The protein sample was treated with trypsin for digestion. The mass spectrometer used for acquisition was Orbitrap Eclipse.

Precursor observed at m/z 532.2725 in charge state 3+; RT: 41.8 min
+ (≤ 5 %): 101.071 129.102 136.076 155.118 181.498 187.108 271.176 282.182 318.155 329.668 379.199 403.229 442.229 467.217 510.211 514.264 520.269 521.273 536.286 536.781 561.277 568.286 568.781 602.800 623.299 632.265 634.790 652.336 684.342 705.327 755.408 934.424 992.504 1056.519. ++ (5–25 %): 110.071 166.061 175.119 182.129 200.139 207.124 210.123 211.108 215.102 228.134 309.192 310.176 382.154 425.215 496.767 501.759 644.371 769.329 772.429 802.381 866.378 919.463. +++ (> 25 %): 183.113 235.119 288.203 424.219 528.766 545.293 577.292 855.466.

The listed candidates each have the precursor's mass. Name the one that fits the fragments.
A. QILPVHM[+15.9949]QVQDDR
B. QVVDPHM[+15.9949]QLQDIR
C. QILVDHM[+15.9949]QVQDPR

B fits best. Matches (b and y ions) = 1 for A, 12 for B and 1 for C.

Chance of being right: 99%
Identified fragments: 101.07 (a1) | 110.07 (Imm-H) | 175.12 (y1) | 187.11 (VD-CO internal) | 200.14 (a2) | 207.12 (PH-CO internal) | 210.12 (b2-H2O) | 211.11 (b2-NH3) | 215.10 (VD internal) | 228.13 (b2) | 235.12 (PH internal) | 271.18 (y2-NH3) | 288.20 (y2) | 309.19 (b3-H2O) | 310.18 (b3-NH3) | 329.67 (b6-H2O²⁺) | 382.15 (PHM[+15.9949] internal) | 403.23 (y3) | 424.22 (b4-H2O) | 442.23 (b4) | 467.22 (b8-H2O²⁺) | 496.77 (y8-CH4SO²⁺) | 510.21 (PHM[+15.9949]Q internal) | 514.26 (y4-NH3) | 521.27 (b5-H2O) | 528.77 (y8²⁺) | 545.29 (y9-CH4SO²⁺) | 568.29 (y9-H2O²⁺) | 568.78 (y9-NH3²⁺) | 577.29 (y9²⁺) | 623.30 (PHM[+15.9949]QL internal) | 644.37 (y5) | 652.34 (y11-CH4SO²⁺) | 684.34 (y11²⁺) | 755.41 (y6-NH3) | 772.43 (y6) | 855.47 (y7-CH4SO) | 919.46 (y7) | 1056.52 (y8)